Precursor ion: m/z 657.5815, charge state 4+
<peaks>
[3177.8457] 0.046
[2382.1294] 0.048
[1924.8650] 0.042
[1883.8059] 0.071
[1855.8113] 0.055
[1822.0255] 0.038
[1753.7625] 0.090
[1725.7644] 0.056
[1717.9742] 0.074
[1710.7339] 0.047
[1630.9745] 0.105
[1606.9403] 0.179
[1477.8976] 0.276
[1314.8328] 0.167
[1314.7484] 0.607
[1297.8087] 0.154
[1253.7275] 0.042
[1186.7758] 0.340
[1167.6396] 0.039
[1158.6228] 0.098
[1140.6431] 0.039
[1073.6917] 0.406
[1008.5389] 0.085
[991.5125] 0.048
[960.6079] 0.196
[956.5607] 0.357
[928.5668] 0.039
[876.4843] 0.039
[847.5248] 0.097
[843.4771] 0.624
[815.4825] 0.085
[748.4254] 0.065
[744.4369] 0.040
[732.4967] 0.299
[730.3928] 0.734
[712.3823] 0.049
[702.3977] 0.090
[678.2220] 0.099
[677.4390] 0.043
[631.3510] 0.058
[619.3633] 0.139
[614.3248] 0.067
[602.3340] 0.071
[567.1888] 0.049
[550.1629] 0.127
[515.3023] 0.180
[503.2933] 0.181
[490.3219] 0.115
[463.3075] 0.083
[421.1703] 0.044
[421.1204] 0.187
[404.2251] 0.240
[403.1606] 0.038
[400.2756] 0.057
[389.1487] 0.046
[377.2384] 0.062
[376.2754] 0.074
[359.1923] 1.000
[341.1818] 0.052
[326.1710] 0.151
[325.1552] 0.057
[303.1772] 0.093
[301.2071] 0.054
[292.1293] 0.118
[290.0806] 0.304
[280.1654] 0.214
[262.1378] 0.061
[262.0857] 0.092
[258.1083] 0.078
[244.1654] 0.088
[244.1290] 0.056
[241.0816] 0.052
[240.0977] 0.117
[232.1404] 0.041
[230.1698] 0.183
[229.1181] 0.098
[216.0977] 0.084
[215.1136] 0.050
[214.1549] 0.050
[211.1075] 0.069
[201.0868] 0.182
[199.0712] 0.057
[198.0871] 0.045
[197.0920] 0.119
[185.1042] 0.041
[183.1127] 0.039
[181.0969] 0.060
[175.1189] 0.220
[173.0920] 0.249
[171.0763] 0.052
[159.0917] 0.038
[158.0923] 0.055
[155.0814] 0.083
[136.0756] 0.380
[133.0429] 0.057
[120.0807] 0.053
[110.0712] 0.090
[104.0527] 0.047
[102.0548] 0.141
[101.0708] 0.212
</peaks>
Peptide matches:
1) C[Carbamidomethyl]EMEQQSQEYQILLDVK[TMT6plex]TR: 0.99
Calculated monoisotopic mass: 2626.2934 Da
Share of listed intensity explained: 34%
Protein: Keratin, type I cytoskeletal 16 (KRT16, P08779)
Position in protein: 391-409
Neutral mass: 2626.297 Da
Order not shown by the fragments: C1-E2, S7-Q8, V16-T18
What each peak is: 1073.6917 y7; 136.0756 immonium Y; 1186.7758 y8; 290.0806 b2; 732.4967 y4; 1477.8976 y10; 175.1189 y1; 101.0708 immonium Q; 960.6079 y6; 421.1204 b3; 230.1698 whole tag; 1606.9403 y11; 1314.8328 y9; 1297.8087 y9-NH3; 102.0548 immonium E; 550.1629 b4; 678.2220 b5; 847.5248 y5; 262.0857 a2; 1717.9742 y12-NH3; 133.0429 a1; 158.0923 y1-NH3; 104.0527 immonium M; 389.1487 internal-MEQ; 421.1703 internal-QEY; 1822.0255 y13; 403.1606 internal-QEY-H2O

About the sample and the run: The sample analysed here came from Homo sapiens. Recorded for this sample: material: esophageal biopsy; multiplexed: Barrett's esophagus, paired adjacent normal and non-Barrett's control biopsies. The digestion used trypsin. Data were collected on Q Exactive HF-X. Fragments with a clear isotope pattern were recalculated as singly charged ions.